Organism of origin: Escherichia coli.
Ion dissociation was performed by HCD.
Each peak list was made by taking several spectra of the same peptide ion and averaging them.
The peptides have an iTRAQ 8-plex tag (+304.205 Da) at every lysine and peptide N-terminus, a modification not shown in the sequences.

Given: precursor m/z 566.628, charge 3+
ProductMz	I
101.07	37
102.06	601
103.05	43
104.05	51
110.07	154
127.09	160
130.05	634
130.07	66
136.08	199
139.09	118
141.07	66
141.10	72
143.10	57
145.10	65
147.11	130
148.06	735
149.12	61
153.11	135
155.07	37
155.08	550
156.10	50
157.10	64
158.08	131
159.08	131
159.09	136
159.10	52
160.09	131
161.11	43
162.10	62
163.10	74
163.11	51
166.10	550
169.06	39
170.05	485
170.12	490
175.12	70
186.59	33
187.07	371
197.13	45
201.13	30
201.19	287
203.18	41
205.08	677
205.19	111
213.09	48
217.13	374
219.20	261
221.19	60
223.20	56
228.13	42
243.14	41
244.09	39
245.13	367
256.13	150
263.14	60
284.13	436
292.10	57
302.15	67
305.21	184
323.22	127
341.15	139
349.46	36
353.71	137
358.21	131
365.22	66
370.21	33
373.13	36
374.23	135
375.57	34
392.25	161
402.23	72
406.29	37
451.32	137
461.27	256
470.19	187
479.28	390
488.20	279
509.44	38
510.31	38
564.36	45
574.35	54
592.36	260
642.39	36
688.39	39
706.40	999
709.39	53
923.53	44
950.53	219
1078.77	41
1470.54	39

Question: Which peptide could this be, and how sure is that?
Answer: SSINPFLFPGEGE
Posterior probability: 99%
Not ruled out: none close

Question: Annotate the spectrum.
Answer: 102.06 [immonium E] | 130.05 [y(1)-H2O] | 148.06 [y(1)] | 187.07 [y(2)-H2O] | 205.08 [y(2)] | 244.09 [internal GEG] | 284.13 [internal PGE] | 302.15 [internal FPG] | 305.21 [tag ion] | 341.15 [internal PGEG] | 358.21 [internal PFL] | 373.13 [y(4)-H2O] | 392.25 [b(1)] | 461.27 [b(2)-H2O] | 470.19 [y(5)-H2O] | 479.28 [b(2)] | 488.20 [y(5)] | 564.36 [a(3)] | 574.35 [b(3)-H2O] | 592.36 [b(3)] | 688.39 [b(4)-H2O] | 706.40 [b(4)] | 950.53 [b(6)]

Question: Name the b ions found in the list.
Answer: b1, b2, b3, b4 and b6.